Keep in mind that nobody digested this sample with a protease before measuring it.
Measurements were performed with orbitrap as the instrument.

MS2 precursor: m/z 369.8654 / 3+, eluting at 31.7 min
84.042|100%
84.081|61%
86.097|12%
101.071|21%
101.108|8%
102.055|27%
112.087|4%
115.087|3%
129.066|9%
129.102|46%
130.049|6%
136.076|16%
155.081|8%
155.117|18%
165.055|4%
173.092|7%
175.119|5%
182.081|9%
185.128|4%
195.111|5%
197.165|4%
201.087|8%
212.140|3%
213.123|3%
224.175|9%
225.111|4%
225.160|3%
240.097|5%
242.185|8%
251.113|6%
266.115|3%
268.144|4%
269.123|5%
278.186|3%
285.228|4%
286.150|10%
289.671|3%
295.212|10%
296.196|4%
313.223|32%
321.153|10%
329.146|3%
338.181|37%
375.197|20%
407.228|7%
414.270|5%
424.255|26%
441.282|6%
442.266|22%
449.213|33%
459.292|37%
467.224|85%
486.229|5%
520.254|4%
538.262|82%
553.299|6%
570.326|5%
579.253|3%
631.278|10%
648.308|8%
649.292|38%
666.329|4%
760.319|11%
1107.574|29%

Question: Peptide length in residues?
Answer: Length: 9 residues.

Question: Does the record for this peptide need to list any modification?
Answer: No, nothing to report.

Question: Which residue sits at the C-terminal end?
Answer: Y = tyrosine.

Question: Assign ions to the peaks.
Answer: 84.081 -> immonium K-NH3 | 86.097 -> immonium L/I | 101.071 -> immonium Q | 101.108 -> a1 | 102.055 -> immonium E | 112.087 -> immonium R-NH3 | 136.076 -> immonium Y | 173.092 -> int. AE-CO | 182.081 -> y1 | 185.128 -> int. LA | 201.087 -> int. AE | 213.123 -> b4-NH3 2+ | 224.175 -> b2-H2O | 225.111 -> y3-H2O 2+ | 225.160 -> b2-NH3 | 242.185 -> b2 | 285.228 -> a3 | 286.150 -> int. ER | 295.212 -> b3-H2O | 296.196 -> b3-NH3 | 313.223 -> b3 | 321.153 -> y2-NH3 | 329.146 -> int. AEQ | 338.181 -> y2 | 414.270 -> a4 | 424.255 -> b4-H2O | 442.266 -> b4 | 449.213 -> y3-H2O | 467.224 -> y3 | 520.254 -> y4-H2O | 538.262 -> y4 | 553.299 -> b5-NH3 | 570.326 -> b5 | 648.308 -> y5-H2O | 649.292 -> y5-NH3 | 1107.574 -> precursor

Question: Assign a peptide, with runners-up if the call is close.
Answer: KLAEQAERY
Confidence: confident

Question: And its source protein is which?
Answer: 14-3-3 protein sigma (SFN, P31947), residues 11 to 19 (shared; other genes: 4).

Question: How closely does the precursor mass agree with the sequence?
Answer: Theoretical m/z 369.8646; mass error +2.1 ppm.